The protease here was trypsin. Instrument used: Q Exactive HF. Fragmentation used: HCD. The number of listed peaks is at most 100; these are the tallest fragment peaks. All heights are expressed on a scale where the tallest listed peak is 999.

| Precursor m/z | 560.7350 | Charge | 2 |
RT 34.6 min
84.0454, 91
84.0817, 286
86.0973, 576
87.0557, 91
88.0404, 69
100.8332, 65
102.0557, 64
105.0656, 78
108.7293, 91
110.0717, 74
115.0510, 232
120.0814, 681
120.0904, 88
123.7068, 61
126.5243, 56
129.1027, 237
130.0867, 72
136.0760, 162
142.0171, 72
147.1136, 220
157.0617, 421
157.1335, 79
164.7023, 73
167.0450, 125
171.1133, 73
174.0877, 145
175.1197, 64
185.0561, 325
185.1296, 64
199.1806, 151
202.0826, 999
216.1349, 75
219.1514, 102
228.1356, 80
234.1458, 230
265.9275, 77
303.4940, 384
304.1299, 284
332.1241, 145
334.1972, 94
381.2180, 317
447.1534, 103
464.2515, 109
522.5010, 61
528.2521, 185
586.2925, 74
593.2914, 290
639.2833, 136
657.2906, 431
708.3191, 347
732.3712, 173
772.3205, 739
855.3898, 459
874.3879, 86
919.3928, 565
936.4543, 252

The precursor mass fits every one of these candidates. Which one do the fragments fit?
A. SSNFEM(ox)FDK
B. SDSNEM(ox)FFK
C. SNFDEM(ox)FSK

Best fit: C
Matches among the b and y ions: 1 for A, 1 for B and 8 for C.

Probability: 99%
Fragment matches: 202.08 -> b2, 772.32 -> y6, 120.08 -> immonium F, 919.39 -> y7, 855.39 -> y7-CH4SO, 657.29 -> y5, 708.32 -> y6-CH4SO, 185.06 -> b2-NH3, 381.22 -> y3, 593.29 -> y5-CH4SO, 84.08 -> immonium K-NH3, 129.10 -> y1-H2O, 234.15 -> y2, 147.11 -> y1, 528.25 -> y4, 174.09 -> a2, 332.12 -> b3-NH3, 639.28 -> y5-H2O, 464.25 -> y4-CH4SO, 447.15 -> b4-NH3, 87.06 -> immonium N, 84.05 -> immonium E-H2O, 216.13 -> y2-H2O, 130.09 -> y1-NH3, 88.04 -> immonium D, 102.06 -> immonium E